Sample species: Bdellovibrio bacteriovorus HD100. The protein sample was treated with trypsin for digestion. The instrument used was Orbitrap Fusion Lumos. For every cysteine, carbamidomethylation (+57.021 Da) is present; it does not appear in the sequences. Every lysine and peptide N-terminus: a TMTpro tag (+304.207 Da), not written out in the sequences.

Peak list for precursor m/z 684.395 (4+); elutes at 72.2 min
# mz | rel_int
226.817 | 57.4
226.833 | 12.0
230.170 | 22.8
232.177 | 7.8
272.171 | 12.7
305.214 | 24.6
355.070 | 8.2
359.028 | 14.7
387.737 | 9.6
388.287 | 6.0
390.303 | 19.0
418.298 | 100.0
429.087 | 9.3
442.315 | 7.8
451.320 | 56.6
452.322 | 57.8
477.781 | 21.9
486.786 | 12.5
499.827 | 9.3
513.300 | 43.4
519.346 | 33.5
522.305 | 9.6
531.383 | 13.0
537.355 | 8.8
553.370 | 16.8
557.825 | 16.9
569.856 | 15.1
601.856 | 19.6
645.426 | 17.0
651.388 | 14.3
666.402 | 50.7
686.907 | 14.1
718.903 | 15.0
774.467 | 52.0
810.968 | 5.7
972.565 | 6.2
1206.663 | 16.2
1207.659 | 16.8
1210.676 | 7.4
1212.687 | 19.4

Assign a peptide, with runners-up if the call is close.
IINEPTAAALAYGM(ox)DKK
Certainty: almost certain

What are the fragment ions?
mz,ion
305.214,intact tag
390.303,a1
418.298,b1
442.315,y2(2+)
451.320,y1
499.827,y3(2+)
531.383,b2
569.856,y5-64(2+)
601.856,y5(2+)
645.426,b3
686.907,y7-64(2+)
718.903,y7(2+)
774.467,b4
810.968,y9(2+)
972.565,b6

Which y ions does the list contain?
y1, y2, y3, y5, y7 and y9.